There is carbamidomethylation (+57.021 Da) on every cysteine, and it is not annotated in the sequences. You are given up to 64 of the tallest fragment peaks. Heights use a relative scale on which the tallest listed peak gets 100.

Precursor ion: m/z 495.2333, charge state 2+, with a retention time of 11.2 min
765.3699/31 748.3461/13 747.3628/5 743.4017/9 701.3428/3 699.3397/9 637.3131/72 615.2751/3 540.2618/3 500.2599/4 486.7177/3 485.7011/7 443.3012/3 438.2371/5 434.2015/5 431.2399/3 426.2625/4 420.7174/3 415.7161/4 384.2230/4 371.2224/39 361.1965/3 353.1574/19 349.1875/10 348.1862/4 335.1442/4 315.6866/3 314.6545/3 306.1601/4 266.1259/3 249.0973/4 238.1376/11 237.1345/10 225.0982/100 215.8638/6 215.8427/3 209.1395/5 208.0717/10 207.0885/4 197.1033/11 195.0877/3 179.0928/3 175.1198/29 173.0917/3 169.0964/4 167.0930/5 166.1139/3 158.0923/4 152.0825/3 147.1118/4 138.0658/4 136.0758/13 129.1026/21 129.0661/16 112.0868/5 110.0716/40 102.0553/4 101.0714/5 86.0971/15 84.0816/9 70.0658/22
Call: SHQPAYMR
How sure: firm
Other possibilities: none
Formula: C42H64N14O12S
Calculated mass: 988.4549 Da
Precursor mass error: -2.9 ppm
Share of listed intensity explained: 59%
Backbone bonds with an ion: 5 of 7
Organism: Frankia alni
Residues whose order the peaks leave open: S1-H2, A5-Y6
Fragment annotation: b(2) (225.10), y(5) (637.31), Imm-H (110.07), y(6) (765.37), y(1) (175.12), Imm-P (70.07), b(3) (353.16), y(6)-NH3 (748.35), Imm-Y (136.08), a(2) (197.10), Imm-Q (101.07), Imm-R-NH3 (112.09), y(1)-NH3 (158.09), y(2) (306.16), b(3)-H2O (335.14), int(PA) (169.10), b(2)-H2O (207.09), int(HQ) (266.13), precursor-NH3(2+) (486.72), y(4) (540.26)

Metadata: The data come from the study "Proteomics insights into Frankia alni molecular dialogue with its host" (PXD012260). Derived from Frankia alni ACN14a. Sample conditions: strain: ACN14a. Digestion of the proteins employed trypsin. Spectra were acquired on Q Exactive.